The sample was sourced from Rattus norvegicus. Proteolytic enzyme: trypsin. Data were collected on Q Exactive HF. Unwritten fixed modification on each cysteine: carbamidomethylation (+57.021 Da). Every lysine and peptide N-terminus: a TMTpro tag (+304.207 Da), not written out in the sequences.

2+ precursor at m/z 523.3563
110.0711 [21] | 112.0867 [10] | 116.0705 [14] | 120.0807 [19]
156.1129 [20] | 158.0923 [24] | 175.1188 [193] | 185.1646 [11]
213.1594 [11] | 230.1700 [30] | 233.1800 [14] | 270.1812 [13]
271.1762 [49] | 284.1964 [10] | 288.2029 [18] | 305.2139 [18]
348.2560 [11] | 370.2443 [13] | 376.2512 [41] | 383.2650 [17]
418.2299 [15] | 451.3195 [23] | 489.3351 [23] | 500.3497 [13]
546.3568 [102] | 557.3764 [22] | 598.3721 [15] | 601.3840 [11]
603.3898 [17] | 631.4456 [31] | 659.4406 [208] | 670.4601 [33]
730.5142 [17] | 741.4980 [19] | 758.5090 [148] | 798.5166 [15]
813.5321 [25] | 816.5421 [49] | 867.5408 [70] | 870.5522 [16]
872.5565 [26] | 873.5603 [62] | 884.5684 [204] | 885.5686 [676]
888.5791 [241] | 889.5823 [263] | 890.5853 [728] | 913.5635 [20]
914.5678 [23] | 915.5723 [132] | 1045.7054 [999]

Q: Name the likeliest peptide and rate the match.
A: ALGLVIR
Confidence: 95%
Other candidates: ALGLVLR (prob. 5%)

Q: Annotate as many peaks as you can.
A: 112.0867 imm R-NH3, 158.0923 y1-NH3, 175.1188 y1, 271.1762 y2-NH3, 288.2029 y2, 305.2139 whole tag, 348.2560 a1, 370.2443 y3-NH3, 376.2512 b1, 489.3351 b2, 500.3497 y4, 546.3568 b3, 557.3764 y5, 631.4456 a4, 659.4406 b4, 670.4601 y6, 730.5142 a5, 758.5090 b5, 1045.7054 prec

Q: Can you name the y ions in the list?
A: y1, y2, y4, y5 and y6.

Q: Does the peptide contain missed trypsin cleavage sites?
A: Missed cleavages: none.